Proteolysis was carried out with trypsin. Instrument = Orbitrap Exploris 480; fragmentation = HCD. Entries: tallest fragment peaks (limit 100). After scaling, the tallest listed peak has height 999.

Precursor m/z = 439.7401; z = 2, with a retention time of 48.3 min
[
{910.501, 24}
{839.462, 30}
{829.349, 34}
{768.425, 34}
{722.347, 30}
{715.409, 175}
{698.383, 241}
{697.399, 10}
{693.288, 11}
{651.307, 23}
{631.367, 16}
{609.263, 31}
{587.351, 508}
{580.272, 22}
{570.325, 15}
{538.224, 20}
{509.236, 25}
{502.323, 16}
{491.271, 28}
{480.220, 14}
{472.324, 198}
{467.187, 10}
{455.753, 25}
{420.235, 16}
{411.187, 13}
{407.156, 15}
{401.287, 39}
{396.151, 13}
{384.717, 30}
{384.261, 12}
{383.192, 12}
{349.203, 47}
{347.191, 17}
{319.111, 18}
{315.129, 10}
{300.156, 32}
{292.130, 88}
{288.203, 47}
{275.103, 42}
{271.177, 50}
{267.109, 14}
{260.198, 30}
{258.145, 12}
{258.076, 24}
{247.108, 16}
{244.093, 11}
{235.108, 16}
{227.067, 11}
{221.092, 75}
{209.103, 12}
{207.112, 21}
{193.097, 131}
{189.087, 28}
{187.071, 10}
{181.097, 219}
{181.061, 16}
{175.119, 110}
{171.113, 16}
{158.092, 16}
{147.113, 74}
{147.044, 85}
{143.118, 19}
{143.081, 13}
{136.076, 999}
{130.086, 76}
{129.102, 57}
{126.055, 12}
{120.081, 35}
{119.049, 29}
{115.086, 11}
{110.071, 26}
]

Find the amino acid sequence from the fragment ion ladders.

Precursor: m/z 439.7401; charge: 2+; neutral mass: 877.466 Da.

y ions in order from the C-terminus, measured from water plus a proton (19.018):
y1 175.119: +156.101 = R
y2 288.203: +113.084 = L/I
y3 401.287: +113.084 = L/I
y4 472.324: +71.037 = A
y5 587.351: +115.027 = D
y6 715.409: +128.058 = Q
Interval from the last y ion to the full peptide (MH+): 163.06 = Y

b series from the N-terminal end, starting value H+ (1.007):
b2 292.130: +291.123 = a gap (could be Q + Y, in either order)
b3 407.156: +115.026 = D

The match is the peptide YQDALLR. Its calculated mass is 877.466 Da. Caveat: nothing in these steps tells L from I.

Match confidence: 90%
Lower-ranked matches: YQDAIIR 10%
Ions assigned for the first candidate: 175.119 -> y1; 288.203 -> y2; 401.287 -> y3; 472.324 -> y4; 587.351 -> y5; 715.409 -> y6; 292.130 -> b2; 407.156 -> b3; 158.092 -> y1-NH3; 271.177 -> y2-NH3; 384.261 -> y3-NH3; 570.325 -> y5-NH3; 697.399 -> y6-H2O; 698.383 -> y6-NH3; 349.203 -> y6-H2O^2; 275.103 -> b2-NH3; 187.071 -> int DA; 244.093 -> int QD; 300.156 -> int DAL; 315.129 -> int QDA; 136.076 -> Imm-Y
Probably co-isolated: IGYAAAHEEIIK (3+), giving 147.113 -> y1; 171.113 -> b2; 260.198 -> y2; 502.323 -> y4; 631.367 -> y5; 768.425 -> y6; 839.462 -> y7; 910.501 -> y8